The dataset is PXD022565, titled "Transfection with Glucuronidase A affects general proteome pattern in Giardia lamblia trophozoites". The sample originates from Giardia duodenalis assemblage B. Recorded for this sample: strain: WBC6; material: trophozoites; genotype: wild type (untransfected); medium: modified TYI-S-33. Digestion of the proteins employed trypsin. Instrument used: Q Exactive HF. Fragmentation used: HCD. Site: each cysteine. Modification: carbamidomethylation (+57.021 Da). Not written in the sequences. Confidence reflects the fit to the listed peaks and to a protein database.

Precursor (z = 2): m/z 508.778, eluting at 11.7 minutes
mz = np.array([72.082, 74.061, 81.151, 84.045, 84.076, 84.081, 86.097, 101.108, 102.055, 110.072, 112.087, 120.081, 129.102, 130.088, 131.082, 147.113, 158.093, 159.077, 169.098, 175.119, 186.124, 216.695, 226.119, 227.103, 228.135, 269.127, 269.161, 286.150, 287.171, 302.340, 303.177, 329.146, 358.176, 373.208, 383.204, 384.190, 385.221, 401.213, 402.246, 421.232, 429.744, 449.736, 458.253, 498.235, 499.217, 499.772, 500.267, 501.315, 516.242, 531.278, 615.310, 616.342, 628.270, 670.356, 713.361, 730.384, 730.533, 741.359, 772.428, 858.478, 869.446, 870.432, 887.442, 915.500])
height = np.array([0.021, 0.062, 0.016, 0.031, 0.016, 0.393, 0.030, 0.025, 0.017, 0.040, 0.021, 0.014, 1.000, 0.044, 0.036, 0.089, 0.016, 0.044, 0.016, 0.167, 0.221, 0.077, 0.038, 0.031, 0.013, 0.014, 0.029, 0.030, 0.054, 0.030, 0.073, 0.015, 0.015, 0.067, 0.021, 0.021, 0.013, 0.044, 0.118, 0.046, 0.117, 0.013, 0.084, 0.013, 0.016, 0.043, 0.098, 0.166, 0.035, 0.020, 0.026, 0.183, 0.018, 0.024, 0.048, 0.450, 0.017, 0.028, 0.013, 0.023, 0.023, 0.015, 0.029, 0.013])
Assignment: TGKNDVVQR (prob. 99%)
Modified residues: none
Monoisotopic mass: 1015.5411 Da
Share of listed intensity explained: 62%
Bond coverage: 8 of 8
Taxon: Giardia duodenalis
Measured neutral mass: 1015.541 Da
Stretches of unproven order: none
Fragment assignments: 730.38: y6, 84.08: imm. K-NH3, 186.12: int. GK, 616.34: y5, 175.12: y1, 501.32: y4, 402.25: y3, 429.74: y7^2, 500.27: precursor-NH3^2, 458.25: y8^2, 303.18: y2, 74.06: a1, 287.17: b3, 713.36: y6-NH3, 421.23: y7-NH3^2, 401.21: b4, 159.08: b2, 499.77: precursor-H2O^2, 131.08: a2, 516.24: b5, 84.05: imm. Q-NH3, 286.15: y2-NH3, 269.16: b3-H2O, 615.31: b6, 101.11: imm. K, 858.48: y7, 72.08: imm. V, 383.20: b4-H2O, 112.09: imm. R-NH3, 384.19: b4-NH3, 499.22: b5-NH3, 158.09: y1-NH3, 329.15: int. NDV, 228.14: int. VQ, 385.22: y3-NH3, 449.74: y8-NH3^2, 915.50: y8, 498.24: b5-H2O